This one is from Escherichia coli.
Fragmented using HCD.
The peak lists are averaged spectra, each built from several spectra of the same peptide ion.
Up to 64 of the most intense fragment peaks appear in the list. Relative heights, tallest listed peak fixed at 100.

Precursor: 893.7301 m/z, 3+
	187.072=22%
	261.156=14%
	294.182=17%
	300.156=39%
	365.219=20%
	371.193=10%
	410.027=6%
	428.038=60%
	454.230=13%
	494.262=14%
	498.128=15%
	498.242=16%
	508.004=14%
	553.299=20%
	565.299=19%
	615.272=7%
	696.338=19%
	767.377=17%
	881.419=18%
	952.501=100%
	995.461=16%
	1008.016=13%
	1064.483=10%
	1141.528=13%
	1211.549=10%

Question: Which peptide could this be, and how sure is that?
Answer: DAIATVNKQEDANFS(ph)NNAMAEAFK
Est. probability: 90%
Not ruled out: DAIAT(ph)VNKQEDANFSNNAMAEAFK - 10%

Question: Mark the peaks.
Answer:
- b2, 187.072
- y2, 294.182
- b3, 300.156
- y3, 365.219
- b4, 371.193
- b5-H2O, 454.230
- y4, 494.262
- b6-H2O, 553.299
- y5, 565.299
- y6, 696.338
- y7, 767.377
- y8, 881.419
- y9, 995.461
- y10-H3PO4, 1064.483
- y21-H3PO4++, 1141.528
- y11-H3PO4, 1211.549

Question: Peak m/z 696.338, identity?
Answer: mz=696.338; ion=y6; description=the last 6 residues (MAEAFK), charge 1+

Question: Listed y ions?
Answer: y2, y3, y4, y5, y6, y7, y8 and y9.

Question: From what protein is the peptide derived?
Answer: Small ribosomal subunit protein bS1 (rpsA, P0AG67), residues 529 to 552.

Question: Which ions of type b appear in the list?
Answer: b2, b3 and b4.